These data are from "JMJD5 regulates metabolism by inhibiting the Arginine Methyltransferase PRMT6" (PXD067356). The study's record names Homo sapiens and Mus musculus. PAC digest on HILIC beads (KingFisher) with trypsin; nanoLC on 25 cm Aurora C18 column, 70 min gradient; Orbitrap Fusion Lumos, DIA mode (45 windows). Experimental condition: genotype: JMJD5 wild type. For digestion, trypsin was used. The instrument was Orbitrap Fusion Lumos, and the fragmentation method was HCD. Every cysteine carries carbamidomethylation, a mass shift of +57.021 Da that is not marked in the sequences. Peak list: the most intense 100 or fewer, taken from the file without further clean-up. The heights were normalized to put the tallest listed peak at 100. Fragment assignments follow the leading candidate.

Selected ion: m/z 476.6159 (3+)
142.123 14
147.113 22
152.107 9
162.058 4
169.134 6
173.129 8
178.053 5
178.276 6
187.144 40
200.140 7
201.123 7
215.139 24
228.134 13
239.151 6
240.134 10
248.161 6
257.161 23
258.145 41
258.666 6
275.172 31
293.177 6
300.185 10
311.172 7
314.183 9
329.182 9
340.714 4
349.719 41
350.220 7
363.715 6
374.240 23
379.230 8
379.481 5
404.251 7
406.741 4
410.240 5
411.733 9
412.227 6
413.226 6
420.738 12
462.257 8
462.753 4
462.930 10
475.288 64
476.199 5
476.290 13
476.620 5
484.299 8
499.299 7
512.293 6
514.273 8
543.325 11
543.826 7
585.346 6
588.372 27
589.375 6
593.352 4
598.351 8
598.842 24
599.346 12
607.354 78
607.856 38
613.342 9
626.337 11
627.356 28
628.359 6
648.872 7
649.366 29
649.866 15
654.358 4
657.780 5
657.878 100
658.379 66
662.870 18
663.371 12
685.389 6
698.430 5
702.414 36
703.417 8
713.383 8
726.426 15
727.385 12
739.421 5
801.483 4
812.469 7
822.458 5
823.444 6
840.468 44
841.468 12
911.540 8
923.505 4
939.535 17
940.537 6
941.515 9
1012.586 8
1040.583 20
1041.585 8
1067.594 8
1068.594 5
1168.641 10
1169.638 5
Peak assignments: y1 147.113, y2 275.172, y3 374.240, y5 588.372, y6 702.414, y7 801.483, y9^2+ 543.325, y10^2+ 607.354, y11^2+ 657.878, b2 215.139, b4 499.299, b5 627.356, b5^2+ 314.183, b6 726.426, b6^2+ 363.715, b7 840.468, b7^2+ 420.738, y2-H2O 257.161, y2-NH3 258.145, y6-NH3 685.389, y10-H2O^2+ 598.351, y10-NH3^2+ 598.842, y11-H2O^2+ 648.872, y11-NH3^2+ 649.366, b7-H2O 822.458, b7-NH3 823.444, b7-H2O^2+ 411.733, b7-NH3^2+ 412.227, a2 187.144, a6 698.430, a7 812.469, int TV-CO 173.129, int QV-CO 200.140, int TV 201.123, int QV 228.134, int NIT-H2O 311.172, int NIT 329.182, int QRQ 413.226, int QRQV 512.293, int TQRQ 514.273, y9^2+ iso1 543.826, y5 iso1 589.375, y10-NH3^2+ iso1 599.346, y10^2+ iso1 607.856, b5 iso1 628.359, y11-NH3^2+ iso1 649.866, y11^2+ iso1 658.379, y6 iso1 703.417, b7 iso1 841.468
Candidates, best first:
#1 LTQRQVNITVQK: 98%
Chemical formula: C61H110N20O19 | Calculated monoisotopic mass: 1426.8256 Da | Explained intensity: 66% | Backbone bonds with an ion: 10 of 11 | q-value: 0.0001 | Residues the ladder does not order: I8-T9